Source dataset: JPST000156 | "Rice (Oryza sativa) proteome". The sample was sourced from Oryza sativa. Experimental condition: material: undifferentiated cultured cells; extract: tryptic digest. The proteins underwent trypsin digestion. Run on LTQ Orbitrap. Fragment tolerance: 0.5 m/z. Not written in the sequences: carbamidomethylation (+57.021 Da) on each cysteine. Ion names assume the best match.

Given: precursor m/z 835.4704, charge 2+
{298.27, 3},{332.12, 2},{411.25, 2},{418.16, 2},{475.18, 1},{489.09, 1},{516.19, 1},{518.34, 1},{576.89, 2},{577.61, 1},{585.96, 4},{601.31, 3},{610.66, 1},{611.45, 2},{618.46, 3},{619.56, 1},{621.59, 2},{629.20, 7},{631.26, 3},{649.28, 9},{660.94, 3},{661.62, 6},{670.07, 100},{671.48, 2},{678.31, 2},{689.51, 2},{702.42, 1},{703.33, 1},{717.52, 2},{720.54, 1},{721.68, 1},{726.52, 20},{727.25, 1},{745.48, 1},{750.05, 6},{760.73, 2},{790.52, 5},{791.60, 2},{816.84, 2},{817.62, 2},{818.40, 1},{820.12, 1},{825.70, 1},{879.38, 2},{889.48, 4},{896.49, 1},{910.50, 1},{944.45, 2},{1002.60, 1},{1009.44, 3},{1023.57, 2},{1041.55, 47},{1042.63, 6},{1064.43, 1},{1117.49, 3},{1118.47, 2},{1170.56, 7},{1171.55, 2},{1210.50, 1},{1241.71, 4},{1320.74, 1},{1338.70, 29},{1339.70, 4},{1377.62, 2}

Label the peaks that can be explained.
576.89: y10-H2O^2; 585.96: y10^2; 601.31: a6; 629.20: b6; 660.94: y12-H2O^2; 670.07: y12^2; 726.52: y13^2; 1009.44: b10; 1041.55: y9; 1042.63: y9 M+1; 1170.56: y10; 1171.55: y10 M+1; 1241.71: y11; 1338.70: y12; 1339.70: y12 M+1

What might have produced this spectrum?
#1 SMLPAEPIAVWTVKK (near certain)

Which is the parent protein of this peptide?
Splicing factor 3b, subunit 3, 130kDa (OSJNBa0026E05.6, Q6YXY3), residues 464 to 478; number of other genes with the same peptide: 2.